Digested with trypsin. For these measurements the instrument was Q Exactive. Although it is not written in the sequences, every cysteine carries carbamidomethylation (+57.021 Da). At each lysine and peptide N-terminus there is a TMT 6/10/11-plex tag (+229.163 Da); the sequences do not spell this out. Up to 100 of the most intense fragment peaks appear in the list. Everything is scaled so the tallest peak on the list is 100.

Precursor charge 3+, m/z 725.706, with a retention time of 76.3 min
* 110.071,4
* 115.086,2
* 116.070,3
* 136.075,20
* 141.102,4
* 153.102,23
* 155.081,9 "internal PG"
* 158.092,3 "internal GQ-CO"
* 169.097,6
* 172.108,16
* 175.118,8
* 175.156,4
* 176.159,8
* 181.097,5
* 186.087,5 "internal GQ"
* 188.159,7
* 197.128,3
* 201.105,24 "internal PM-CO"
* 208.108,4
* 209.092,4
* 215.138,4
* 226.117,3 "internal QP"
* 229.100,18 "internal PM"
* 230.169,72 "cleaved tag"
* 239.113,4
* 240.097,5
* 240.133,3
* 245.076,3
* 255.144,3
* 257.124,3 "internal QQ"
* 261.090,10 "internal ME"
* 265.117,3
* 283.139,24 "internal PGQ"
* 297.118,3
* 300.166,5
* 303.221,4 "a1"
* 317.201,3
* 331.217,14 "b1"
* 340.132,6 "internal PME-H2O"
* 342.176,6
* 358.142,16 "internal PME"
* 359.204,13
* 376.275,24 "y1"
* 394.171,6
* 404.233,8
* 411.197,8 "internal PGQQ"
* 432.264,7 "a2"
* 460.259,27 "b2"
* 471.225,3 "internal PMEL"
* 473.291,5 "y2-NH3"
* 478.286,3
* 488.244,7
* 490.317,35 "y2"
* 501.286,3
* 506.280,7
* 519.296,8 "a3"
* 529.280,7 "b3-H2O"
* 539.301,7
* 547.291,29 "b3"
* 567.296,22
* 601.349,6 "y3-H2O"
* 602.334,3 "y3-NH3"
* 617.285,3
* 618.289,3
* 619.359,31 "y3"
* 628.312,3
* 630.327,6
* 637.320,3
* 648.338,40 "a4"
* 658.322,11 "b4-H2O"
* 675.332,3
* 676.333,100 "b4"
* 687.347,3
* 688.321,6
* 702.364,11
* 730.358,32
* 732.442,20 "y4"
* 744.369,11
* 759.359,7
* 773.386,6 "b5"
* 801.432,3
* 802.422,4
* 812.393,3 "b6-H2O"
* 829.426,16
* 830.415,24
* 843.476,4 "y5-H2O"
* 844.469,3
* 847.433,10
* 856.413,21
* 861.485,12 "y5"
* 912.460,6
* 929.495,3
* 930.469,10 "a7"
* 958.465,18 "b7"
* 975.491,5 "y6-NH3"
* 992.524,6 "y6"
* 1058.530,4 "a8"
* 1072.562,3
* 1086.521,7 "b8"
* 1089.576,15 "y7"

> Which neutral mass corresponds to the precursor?
The calculation (m/z − 1.00728) × 3 returns 2174.096 Da.

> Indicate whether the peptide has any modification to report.
Negative.

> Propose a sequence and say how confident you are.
{"TESEPGQQPMELENK": "99%"}

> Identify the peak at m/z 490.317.
m/z 490.317 is assigned as y2, that is, the last 2 residues (NK), charge 1+.

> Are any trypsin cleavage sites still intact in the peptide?
No, none.

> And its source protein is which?
FAST kinase domain-containing protein 5, mitochondrial (FASTKD5, Q7L8L6), residues 646 to 660.

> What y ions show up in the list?
y1, y2, y3, y4, y5, y6 and y7.